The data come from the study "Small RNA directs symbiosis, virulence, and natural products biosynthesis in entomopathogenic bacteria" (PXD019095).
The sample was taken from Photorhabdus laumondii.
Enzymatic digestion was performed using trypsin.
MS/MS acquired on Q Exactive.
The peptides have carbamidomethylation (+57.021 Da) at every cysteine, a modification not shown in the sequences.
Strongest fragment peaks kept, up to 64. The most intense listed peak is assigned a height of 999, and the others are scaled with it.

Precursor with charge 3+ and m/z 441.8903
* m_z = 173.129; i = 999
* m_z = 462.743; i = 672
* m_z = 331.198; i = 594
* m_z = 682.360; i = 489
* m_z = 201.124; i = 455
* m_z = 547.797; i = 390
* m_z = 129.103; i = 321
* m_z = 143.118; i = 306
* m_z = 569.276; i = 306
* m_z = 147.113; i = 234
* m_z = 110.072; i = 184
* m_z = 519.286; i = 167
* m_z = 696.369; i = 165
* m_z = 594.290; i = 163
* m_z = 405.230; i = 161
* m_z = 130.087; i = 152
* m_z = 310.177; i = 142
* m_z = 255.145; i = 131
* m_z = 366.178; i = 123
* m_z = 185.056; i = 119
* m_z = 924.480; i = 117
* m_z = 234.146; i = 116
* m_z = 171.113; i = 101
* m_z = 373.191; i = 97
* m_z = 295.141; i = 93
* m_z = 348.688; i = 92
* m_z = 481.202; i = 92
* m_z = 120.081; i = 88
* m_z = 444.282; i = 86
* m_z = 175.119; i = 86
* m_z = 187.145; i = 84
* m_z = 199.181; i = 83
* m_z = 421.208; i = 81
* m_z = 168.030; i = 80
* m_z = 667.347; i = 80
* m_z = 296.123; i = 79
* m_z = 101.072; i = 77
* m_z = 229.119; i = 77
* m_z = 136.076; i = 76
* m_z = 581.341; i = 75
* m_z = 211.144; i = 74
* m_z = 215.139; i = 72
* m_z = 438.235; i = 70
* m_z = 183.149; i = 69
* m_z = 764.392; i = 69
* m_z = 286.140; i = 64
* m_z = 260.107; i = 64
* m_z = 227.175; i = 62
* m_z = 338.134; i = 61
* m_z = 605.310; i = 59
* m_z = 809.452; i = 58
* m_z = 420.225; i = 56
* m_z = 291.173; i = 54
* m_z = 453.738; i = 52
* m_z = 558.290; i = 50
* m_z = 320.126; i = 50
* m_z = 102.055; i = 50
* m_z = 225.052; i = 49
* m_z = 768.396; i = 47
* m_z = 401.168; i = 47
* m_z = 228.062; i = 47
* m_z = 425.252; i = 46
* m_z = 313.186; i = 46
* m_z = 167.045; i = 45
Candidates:
1) NDGLDIDHIPSK (confident, 99%)
Error: +1.8 ppm | Backbone bonds with an ion: 11 of 11 | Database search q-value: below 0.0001 | Protein match: Killer protein of pyocin s3 (GPY51_16160, A0A6L9JUP4) | Location: 443-454 | Residues whose order the peaks leave open: none
Matched peaks:
* m_z = 173.129; i = 999; label = ?
* m_z = 462.743; i = 672; label = y_8++
* m_z = 331.198; i = 594; label = y_3
* m_z = 682.360; i = 489; label = ?
* m_z = 201.124; i = 455; label = ?
* m_z = 547.797; i = 390; label = y_10++
* m_z = 129.103; i = 321; label = y_1-H2O
* m_z = 143.118; i = 306; label = ?
* m_z = 569.276; i = 306; label = ?
* m_z = 147.113; i = 234; label = y_1
* m_z = 110.072; i = 184; label = Imm-H
* m_z = 519.286; i = 167; label = y_9++
* m_z = 696.369; i = 165; label = y_6
* m_z = 594.290; i = 163; label = ?
* m_z = 405.230; i = 161; label = y_7++
* m_z = 130.087; i = 152; label = y_1-NH3
* m_z = 310.177; i = 142; label = ?
* m_z = 255.145; i = 131; label = ?
* m_z = 366.178; i = 123; label = int IDH
* m_z = 185.056; i = 119; label = ?
* m_z = 924.480; i = 117; label = y_8
* m_z = 234.146; i = 116; label = y_2
* m_z = 171.113; i = 101; label = ?
* m_z = 373.191; i = 97; label = ?
* m_z = 295.141; i = 93; label = ?
* m_z = 348.688; i = 92; label = y_6++
* m_z = 481.202; i = 92; label = int DIDH
* m_z = 120.081; i = 88; label = ?
* m_z = 444.282; i = 86; label = y_4
* m_z = 175.119; i = 86; label = ?
* m_z = 187.145; i = 84; label = ?
* m_z = 199.181; i = 83; label = ?
* m_z = 421.208; i = 81; label = ?
* m_z = 168.030; i = 80; label = ?
* m_z = 667.347; i = 80; label = ?
* m_z = 296.123; i = 79; label = ?
* m_z = 101.072; i = 77; label = ?
* m_z = 229.119; i = 77; label = ?
* m_z = 136.076; i = 76; label = ?
* m_z = 581.341; i = 75; label = y_5
* m_z = 211.144; i = 74; label = ?
* m_z = 215.139; i = 72; label = ?
* m_z = 438.235; i = 70; label = ?
* m_z = 183.149; i = 69; label = ?
* m_z = 764.392; i = 69; label = ?
* m_z = 286.140; i = 64; label = int DGL
* m_z = 260.107; i = 64; label = ?
* m_z = 227.175; i = 62; label = ?
* m_z = 338.134; i = 61; label = ?
* m_z = 605.310; i = 59; label = y_11++
* m_z = 809.452; i = 58; label = y_7
* m_z = 420.225; i = 56; label = ?
* m_z = 291.173; i = 54; label = y_5++
* m_z = 453.738; i = 52; label = y_8-H2O++
* m_z = 558.290; i = 50; label = ?
* m_z = 320.126; i = 50; label = ?
* m_z = 102.055; i = 50; label = ?
* m_z = 225.052; i = 49; label = ?
* m_z = 768.396; i = 47; label = ?
* m_z = 401.168; i = 47; label = int DGLD
* m_z = 228.062; i = 47; label = ?
* m_z = 425.252; i = 46; label = ?
* m_z = 313.186; i = 46; label = y_3-H2O
* m_z = 167.045; i = 45; label = ?